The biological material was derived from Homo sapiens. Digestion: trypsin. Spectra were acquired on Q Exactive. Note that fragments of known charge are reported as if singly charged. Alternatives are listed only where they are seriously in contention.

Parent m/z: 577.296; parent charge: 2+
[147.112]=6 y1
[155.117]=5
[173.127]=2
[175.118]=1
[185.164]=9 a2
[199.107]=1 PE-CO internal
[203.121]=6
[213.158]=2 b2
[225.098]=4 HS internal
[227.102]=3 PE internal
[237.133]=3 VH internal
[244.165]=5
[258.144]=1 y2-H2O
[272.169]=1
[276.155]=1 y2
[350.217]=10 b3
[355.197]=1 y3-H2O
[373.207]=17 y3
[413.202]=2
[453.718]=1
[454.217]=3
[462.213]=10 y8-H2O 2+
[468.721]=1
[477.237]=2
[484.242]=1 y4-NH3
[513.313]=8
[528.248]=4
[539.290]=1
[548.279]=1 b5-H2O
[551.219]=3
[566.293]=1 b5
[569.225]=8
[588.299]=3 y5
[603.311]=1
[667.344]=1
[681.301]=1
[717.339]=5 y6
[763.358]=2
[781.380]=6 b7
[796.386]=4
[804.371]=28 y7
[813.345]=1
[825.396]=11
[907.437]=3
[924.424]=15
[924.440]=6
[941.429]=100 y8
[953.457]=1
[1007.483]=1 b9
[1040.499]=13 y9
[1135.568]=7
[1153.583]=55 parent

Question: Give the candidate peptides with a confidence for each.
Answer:
1. IVHSESQPEK | near certain, 99%